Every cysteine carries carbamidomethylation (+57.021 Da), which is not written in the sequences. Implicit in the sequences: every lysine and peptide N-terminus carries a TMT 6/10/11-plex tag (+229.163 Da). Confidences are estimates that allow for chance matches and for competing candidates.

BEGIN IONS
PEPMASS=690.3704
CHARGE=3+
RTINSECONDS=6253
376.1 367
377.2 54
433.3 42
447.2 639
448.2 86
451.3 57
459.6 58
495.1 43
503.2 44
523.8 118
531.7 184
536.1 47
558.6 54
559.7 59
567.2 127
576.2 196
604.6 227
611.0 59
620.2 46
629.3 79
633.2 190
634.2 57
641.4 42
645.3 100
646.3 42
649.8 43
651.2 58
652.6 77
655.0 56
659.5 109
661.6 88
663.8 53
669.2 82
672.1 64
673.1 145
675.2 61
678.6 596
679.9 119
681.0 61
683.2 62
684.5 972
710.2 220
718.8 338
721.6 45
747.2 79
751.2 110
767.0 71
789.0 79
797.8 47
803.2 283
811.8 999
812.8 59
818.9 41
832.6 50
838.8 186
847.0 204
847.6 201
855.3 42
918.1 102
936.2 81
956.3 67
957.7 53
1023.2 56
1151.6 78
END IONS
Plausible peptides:
- NFIFGQSGAGNNWAK - almost certain, 99%
Elemental formula: C89[13C]8H143N23[15N]2O25
Precursor error: -0.1 ppm
Explained intensity: 58%
Cleavages seen: 10 of 14
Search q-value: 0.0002
Protein match: Tubulin beta-3 chain (Tubb3, Q9ERD7)
Peptide ends: one end was not made by the enzyme
Order not fixed by the main ion series: N1-F4, G5-Q6
Labelled peaks: 811.8 is b13^2; 684.5 is prec-H2O^3; 447.2 is y2; 376.1 is y1; 718.8 is b12^2; 604.6 is b10^2; 847.6 is b14^2; 576.2 is b9^2 or a3; 633.2 is y3; 531.7 is b8-H2O^2; 567.2 is y9^2 or b9-H2O^2; 523.8 is y8^2; 751.2 is b4; 659.5 is y11^2; 661.6 is b11^2; 448.2 is y2 M+1; 936.2 is b6; 747.2 is y4; 1151.6 is b9; 634.2 is y3 M+1; 377.2 is y1 M+1; 495.1 is y7^2

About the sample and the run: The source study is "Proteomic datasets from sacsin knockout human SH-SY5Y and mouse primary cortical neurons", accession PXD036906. This one is from Mus musculus. Enzymatic digestion was performed using trypsin. Ions fragmented via CID. Fragment tolerance: 0.5 m/z.